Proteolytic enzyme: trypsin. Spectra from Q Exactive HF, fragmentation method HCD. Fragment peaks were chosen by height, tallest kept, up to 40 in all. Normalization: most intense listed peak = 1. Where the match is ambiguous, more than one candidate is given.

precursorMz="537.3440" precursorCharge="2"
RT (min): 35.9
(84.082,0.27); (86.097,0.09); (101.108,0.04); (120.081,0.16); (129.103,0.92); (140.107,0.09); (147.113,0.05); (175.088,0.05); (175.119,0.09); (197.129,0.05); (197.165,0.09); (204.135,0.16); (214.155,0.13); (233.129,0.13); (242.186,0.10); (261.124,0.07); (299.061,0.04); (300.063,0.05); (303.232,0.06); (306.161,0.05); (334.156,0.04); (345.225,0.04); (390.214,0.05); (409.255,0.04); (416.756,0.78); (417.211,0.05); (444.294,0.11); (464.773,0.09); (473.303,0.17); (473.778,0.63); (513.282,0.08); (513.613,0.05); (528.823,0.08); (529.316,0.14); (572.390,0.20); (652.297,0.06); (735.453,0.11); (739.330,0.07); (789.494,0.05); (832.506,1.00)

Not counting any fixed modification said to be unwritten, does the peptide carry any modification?
Negative.

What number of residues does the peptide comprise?
9 residues long.

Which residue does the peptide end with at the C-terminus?
Arginine (R).

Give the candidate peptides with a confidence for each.
KIPYKVVAR 99%

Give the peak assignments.
imm(K-NH3) = 84.082; imm(L/I) = 86.097; a1 = 101.108; y1 = 175.119; int. PY-CO = 233.129; b2 = 242.186; int. PY = 261.124; y3 = 345.225; y7++ = 416.756; y4 = 444.294; y8++ = 473.303; y5 = 572.390; y6 = 735.453; y7 = 832.506

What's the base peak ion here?
m/z 832.506 is assigned as y7, that is, the last 7 residues (PYKVVAR), charge 1+.

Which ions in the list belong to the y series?
y1, y3, y4, y5, y6, y7 and y8.